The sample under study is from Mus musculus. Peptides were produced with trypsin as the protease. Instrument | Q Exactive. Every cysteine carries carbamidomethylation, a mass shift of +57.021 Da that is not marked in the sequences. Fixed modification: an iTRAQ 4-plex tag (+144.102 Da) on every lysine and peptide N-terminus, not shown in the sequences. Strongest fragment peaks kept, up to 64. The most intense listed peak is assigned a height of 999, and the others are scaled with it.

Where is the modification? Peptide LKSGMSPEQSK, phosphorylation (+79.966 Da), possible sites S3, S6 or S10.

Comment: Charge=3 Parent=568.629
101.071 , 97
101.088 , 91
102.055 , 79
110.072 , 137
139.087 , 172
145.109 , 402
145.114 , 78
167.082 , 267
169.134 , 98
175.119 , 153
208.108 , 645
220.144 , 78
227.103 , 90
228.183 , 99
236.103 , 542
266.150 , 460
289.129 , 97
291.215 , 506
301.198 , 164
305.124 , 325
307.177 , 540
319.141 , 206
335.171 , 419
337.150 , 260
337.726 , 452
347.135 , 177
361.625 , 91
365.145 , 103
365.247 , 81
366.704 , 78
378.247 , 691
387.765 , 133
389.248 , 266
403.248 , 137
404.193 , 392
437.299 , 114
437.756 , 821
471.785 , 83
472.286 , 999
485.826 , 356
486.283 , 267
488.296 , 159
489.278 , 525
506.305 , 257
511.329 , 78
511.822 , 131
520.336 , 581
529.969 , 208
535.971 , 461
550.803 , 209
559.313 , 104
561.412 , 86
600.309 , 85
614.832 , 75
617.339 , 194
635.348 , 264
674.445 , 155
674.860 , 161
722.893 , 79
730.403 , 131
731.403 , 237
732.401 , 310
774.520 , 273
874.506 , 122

b4^2 at 337.726, b5^2 at 403.248 and b4 at 674.445 will fit S6 but will not fit S3. S6 fits y2 at 378.247, y4 at 635.348 and y5 at 732.401; the alternative, S10, fails to. The site of modification is S6; the peptide is LKSGMS[Phospho]PEQSK.

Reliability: 99%
Assigned peaks:
101.071	imm. Q
102.055	imm. E
145.109	intact tag
291.215	y1
337.726	b4^2
366.704	y5^2
378.247	y2
403.248	b5^2
437.756	b6-H3PO4^2
486.283	b7-H3PO4^2
488.296	y3-H2O
489.278	y3-NH3
506.305	y3
535.971	precursor-H3PO4^3
550.803	b8-H3PO4^2
614.832	b9-H3PO4^2
617.339	y4-H2O
635.348	y4
674.445	b4
674.860	y10-H3PO4^2
732.401	y5
874.506	b6-H3PO4